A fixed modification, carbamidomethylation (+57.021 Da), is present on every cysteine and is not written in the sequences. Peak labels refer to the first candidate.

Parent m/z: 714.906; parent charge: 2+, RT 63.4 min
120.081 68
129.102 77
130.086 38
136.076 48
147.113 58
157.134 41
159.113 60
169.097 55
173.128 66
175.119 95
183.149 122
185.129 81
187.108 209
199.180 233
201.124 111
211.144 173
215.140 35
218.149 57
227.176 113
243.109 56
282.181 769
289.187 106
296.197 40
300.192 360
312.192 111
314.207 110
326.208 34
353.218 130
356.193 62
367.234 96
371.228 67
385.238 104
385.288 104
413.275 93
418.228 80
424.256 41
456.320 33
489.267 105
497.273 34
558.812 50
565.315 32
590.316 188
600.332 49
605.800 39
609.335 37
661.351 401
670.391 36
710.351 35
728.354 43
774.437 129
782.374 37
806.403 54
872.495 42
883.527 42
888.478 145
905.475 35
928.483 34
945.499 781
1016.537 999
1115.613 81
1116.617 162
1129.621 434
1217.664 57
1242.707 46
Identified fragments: y1-H2O+ = 129.102; y1-NH3+ = 130.086; y1+ = 147.113; IA-CO internal = 157.134; a2+ = 159.113; b2-H2O+ = 169.097; IA internal = 185.129; b2+ = 187.108; II-CO internal = 199.180; y2-NH3+ = 201.124; y2+ = 218.149; II internal = 227.176; AGN internal = 243.109; b3-H2O+ = 282.181; y3+ = 289.187; SII-H2O internal = 296.197; b3+ = 300.192; SII internal = 314.207; IAGN internal = 356.193; b4+ = 413.275; y4+ = 418.228; y5+ = 489.267; y12++ = 565.315; y6+ = 590.316; y7+ = 661.351; y8+ = 774.437; y9+ = 888.478; y10+ = 945.499; y11+ = 1016.537; y12+ = 1129.621; y13+ = 1242.707
Top candidate: VSIIAGNIATAEAAK [0.99]
Modifications: none; Molecular formula: C62H109N17O21; Monoisotopic mass: 1427.7984 Da; Measured neutral mass: 1427.797 Da

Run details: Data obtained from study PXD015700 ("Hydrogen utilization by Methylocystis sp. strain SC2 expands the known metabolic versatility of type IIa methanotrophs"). Sample origin: Methylocystis hydrogenophila. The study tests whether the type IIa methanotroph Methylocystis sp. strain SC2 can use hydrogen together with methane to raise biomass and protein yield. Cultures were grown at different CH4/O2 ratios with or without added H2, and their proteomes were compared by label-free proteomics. Experimental condition: strain: SC2; material: cells. Digestion of the proteins employed trypsin. Instrument used: Q Exactive.